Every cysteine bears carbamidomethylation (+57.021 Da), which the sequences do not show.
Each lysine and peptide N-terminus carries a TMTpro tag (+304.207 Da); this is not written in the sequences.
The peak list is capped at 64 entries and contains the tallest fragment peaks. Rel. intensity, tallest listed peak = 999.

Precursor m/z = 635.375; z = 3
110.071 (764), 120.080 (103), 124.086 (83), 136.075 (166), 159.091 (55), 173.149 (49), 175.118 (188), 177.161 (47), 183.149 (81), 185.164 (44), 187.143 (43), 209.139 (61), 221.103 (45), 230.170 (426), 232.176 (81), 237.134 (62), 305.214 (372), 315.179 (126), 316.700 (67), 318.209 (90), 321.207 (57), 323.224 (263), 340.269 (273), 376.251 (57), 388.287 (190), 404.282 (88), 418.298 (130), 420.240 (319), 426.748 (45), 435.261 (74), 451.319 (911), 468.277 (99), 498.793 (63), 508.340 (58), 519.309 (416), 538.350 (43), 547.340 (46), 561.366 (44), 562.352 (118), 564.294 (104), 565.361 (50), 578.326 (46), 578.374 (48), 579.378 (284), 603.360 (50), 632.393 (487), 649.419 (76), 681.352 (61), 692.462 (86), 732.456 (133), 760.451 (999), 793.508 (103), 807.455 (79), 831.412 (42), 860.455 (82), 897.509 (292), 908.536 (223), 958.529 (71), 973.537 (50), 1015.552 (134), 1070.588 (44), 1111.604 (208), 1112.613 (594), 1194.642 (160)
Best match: DVLQHVDTIQK
Certainty: high
Competing matches: nothing close
Modified residues: only the fixed ones
Calculated mass: 1903.1024 Da
Intensity explained: 57%
Bond coverage: 10 of 10
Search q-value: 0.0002
Protein: Monoglyceride lipase (Mgll, O35678)
Location: 99-109
Protein's organism: Mus musculus
Measured neutral mass: 1903.103 Da
Fragment assignments: y1 = 451.319; y2 = 579.378; y3 = 692.462; y4 = 793.508; y5 = 908.536; b1 = 420.240; b2 = 519.309; b3 = 632.393; b4 = 760.451; b5 = 897.509; b6²⁺ = 498.793; b7 = 1111.604; y2-H2O = 561.366; y2-NH3 = 562.352; b8-H2O = 1194.642; a4 = 732.456; int(HV-CO) = 209.139; int(HV) = 237.134; immonium H = 110.071; intact tag = 305.214

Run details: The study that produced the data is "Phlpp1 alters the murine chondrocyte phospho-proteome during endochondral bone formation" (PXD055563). Sample: Mus musculus. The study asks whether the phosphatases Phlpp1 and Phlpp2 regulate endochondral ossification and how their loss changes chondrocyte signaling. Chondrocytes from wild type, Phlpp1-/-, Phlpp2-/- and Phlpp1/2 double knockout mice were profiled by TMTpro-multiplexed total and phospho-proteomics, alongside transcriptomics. Conditions of this sample: material: chondrocytes; extract: total protein (unenriched); fraction: 03. The digestion used trypsin. Source instrument: Orbitrap Fusion Lumos.